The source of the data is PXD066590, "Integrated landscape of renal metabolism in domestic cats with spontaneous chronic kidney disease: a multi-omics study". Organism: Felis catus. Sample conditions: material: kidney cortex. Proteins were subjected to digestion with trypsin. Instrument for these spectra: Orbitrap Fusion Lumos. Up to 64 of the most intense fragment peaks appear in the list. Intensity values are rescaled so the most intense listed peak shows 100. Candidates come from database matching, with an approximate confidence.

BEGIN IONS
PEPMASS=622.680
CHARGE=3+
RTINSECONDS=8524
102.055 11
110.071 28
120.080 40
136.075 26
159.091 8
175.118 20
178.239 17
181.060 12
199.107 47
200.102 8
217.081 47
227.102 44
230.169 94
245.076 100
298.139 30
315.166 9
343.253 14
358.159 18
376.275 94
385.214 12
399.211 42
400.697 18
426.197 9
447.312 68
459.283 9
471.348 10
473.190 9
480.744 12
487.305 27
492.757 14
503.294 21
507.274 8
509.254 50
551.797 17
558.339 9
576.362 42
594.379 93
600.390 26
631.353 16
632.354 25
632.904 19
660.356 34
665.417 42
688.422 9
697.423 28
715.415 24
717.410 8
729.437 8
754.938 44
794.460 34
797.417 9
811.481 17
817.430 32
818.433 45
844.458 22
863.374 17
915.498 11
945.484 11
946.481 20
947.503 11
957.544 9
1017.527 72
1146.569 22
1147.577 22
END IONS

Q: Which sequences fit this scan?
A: DELDELK(tmt)EAFAK(tmt), very high, 99%

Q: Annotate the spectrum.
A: 376.275: y1, 447.312: y2, 594.379: y3, 665.417: y4, 794.460: y5, 576.362: y6++, 632.904: y7++, 697.423: y8++, 754.938: y9++, 811.481: y10++, 245.076: b2, 358.159: b3, 473.190: b4, 688.422: y8-H2O++, 217.081: a2, 600.390: internal ELK(tmt), 715.415: internal DELK(tmt), 729.437: internal ELK(tmt)E, 102.055: imm E, 120.080: imm F, 230.169: whole tag

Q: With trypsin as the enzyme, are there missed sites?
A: Yes: after K7 (1 in all).

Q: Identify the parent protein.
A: Plastin-3 (PLS3, A0ABI7VY50), residues 12 to 23.

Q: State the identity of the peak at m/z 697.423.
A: The ion observed at m/z 697.423 is y8++. It represents the last 8 residues (ELKEAFAK), charge 2+.

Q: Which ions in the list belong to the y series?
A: y1, y2, y3, y4, y5, y6, y7, y8, y9 and y10.